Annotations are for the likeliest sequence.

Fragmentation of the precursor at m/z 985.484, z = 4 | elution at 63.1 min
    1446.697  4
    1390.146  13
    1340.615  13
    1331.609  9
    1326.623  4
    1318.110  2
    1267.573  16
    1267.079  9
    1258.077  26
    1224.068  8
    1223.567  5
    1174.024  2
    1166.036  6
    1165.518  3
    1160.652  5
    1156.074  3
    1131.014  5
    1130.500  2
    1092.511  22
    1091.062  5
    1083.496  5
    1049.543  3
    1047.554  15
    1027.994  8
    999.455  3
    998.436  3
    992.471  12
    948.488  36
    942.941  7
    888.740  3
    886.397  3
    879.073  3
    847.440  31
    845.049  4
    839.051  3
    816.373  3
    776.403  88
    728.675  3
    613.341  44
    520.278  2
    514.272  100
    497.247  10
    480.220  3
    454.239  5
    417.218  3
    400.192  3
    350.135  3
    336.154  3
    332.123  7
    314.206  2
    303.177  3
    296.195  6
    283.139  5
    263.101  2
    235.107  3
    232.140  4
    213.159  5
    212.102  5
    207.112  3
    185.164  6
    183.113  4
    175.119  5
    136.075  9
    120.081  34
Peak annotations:
175.119 y1
232.140 y2
303.177 y3
417.218 y4
514.272 y5
613.341 y6
776.403 y7
847.440 y8
948.488 y9
1047.554 y10
1160.652 y11
520.278 b5
886.397 b16^2+
942.941 b17^2+
992.471 b18^2+
1027.994 b19^2+
1092.511 b20^2+
728.675 b20^3+
1166.036 b21^2+
1223.567 b22^2+
1267.079 b23^2+
845.049 b23^3+
1340.615 b24^2+
1390.146 b25^2+
1446.697 b26^2+
400.192 y4-17
497.247 y5-17
1083.496 b20-18^2+
1258.077 b23-18^2+
1331.609 b24-18^2+
185.164 internal VI-28
207.112 internal SF-28
212.102 internal PN
213.159 internal VI
235.107 internal SF
263.101 internal FD
283.139 internal PNA
296.195 internal LVT-18
314.206 internal LVT
332.123 internal FDS-18
336.154 internal TAY
350.135 internal FDS
120.081 imm(F)
136.075 imm(Y)
1224.068 b22^2+ iso1
1267.573 b23^2+ iso1
First choice: VSYGIGDEEHDQEGRVIVAEFDSFVLVTAYVPNAGR
Confidence: confident, 99%
Modified residues: none
Molecular formula: C175H264N46O58
Protein: DNA repair nuclease/redox regulator APEX1 (APEX1, P27695)
Order not fixed by the main ion series: V1-I5, G6-V16

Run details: Sample source (organism): Homo sapiens. The protease here was trypsin. Fragmentation method: HCD.